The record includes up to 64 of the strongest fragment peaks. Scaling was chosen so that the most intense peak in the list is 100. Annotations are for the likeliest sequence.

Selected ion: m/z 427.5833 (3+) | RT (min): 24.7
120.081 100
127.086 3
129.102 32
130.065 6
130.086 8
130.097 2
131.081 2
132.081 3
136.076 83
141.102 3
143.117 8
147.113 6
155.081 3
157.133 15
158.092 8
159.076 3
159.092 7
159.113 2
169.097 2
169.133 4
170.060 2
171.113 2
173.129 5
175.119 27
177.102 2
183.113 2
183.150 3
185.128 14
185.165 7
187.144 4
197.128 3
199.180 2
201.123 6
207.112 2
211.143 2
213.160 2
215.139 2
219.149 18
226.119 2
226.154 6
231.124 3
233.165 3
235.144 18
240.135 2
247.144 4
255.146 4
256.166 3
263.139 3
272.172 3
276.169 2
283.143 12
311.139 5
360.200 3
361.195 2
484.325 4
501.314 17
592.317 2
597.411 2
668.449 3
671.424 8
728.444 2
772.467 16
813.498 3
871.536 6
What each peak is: {"175.119": "y1", "276.169": "y2", "501.314": "y4", "671.424": "y6", "772.467": "y7", "871.536": "y8", "263.139": "b2", "158.092": "y1-NH3", "592.317": "b5-H2O", "235.144": "a2", "131.081": "int. TG-CO", "143.117": "int. GL-CO", "159.076": "int. TG", "171.113": "int. GL", "173.129": "int. VT-CO", "183.113": "int. VT-H2O", "183.150": "int. LP-CO", "201.123": "int. VT", "211.143": "int. LP", "219.149": "int. FV-CO", "226.154": "int. PK", "247.144": "int. FV", "283.143": "int. YF-CO", "311.139": "int. YF", "120.081": "imm F", "136.076": "imm Y"}
Putative IDs: {"VYFVTGLPKTR": "99%"}
Elemental formula: C61H97N15O15 | Mass error: -0.6 ppm | Share of listed intensity explained: 67% | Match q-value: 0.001 | Neutral mass: 1279.728 Da | Order not shown by the fragments: V1-Y2, G6-L7, P8-K9

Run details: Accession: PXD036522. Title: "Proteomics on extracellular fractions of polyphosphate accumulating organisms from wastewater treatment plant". Freeze-dried biomass EPS extracted in 0.1 M NaOH at 80 °C, dialysed; bead beating in B-PER/TEAB, acetone precipitation, DTT/IAA, trypsin, Oasis HLB cleanup; label-free DDA shotgun proteomics on EASY nLC 1200 with Q Exactive Plus. The sample: organism: polyphosphate accumulating organism enrichment (Ca. Accumulibacter, Dechloromonas); material: extracellular polymeric substances of enrichment biomass; treatment: 13C-acetate labelling; medium: mineral medium with acetate and yeast extract; setting: anaerobic-aerobic sequencing batch reactor, end of aerobic phase; extract: alkaline EPS extraction (0.1 M NaOH, 80 °C). Cleaved with trypsin. Ion dissociation was performed by HCD.